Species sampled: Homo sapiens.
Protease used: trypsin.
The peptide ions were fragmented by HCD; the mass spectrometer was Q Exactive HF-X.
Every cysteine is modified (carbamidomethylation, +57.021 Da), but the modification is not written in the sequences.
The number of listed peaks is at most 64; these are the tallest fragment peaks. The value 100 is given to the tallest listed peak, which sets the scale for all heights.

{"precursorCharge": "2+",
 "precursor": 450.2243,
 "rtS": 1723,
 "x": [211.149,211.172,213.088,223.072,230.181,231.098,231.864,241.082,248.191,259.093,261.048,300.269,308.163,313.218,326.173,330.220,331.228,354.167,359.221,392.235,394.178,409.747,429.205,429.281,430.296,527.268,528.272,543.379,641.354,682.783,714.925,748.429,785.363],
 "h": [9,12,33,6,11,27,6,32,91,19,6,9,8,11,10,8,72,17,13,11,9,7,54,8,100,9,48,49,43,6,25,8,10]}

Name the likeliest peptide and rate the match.
  EEIVT[Phospho]PK[Label:2H(4)], 99%

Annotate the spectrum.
[(430.296, "y4-H3PO4+"), (248.191, "y2+"), (331.228, "y3-H3PO4+"), (429.205, "y3+"), (543.379, "y5-H3PO4+"), (528.272, "y4+"), (641.354, "y5+"), (241.082, "b2-H2O+"), (231.098, "a2+"), (259.093, "b2+"), (354.167, "b3-H2O+"), (230.181, "y2-H2O+")]

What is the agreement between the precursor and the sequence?
Theoretical m/z = 450.2248, thus error = -1.1 ppm.